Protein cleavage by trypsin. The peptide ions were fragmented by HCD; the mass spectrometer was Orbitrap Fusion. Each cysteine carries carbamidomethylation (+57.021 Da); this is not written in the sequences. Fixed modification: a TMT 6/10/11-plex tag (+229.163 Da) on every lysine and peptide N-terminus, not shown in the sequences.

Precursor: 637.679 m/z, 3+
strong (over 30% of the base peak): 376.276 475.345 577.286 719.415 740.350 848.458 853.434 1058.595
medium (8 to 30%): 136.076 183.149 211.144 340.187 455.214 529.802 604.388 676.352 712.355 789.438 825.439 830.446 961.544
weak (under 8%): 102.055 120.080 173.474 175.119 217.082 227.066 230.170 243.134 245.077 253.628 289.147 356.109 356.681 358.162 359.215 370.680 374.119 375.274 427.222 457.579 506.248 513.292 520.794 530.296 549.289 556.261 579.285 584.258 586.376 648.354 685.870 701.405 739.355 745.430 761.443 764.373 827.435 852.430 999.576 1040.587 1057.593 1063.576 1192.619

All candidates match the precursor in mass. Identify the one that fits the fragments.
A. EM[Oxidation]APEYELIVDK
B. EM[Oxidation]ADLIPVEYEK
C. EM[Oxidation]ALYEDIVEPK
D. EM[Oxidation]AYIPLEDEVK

D, namely EM[Oxidation]AYIPLEDEVK. Ion types: b and y; matched: 4 for A, 4 for B, 7 for C and 15 for D.

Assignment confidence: 0.99
What each peak is:
102.06 imm. E
136.08 imm. Y
183.15 IP-CO internal
211.14 IP internal
217.08 ED-CO internal
227.07 ED-H2O internal
230.17 tag ion
243.13 LE internal
245.08 ED internal
340.19 PLE internal
356.11 EDE-H2O internal
358.16 LED internal
359.22 b1
374.12 EDE internal
376.28 y1
455.21 PLED internal
475.35 y2
506.25 b2
513.29 b3-CH4SO
520.79 y7-H2O^2
529.80 y7^2
549.29 a3
577.29 b3
584.26 PLEDE internal
586.38 y3-H2O
604.39 y3
676.35 b4-CH4SO
701.41 y4-H2O
712.36 a4
719.42 y4
740.35 b4
789.44 b5-CH4SO
825.44 a5
830.45 y5-H2O
848.46 y5
853.43 b5
961.54 y6
999.58 b7-CH4SO
1040.59 y7-H2O
1058.60 y7
1063.58 b7
1192.62 b8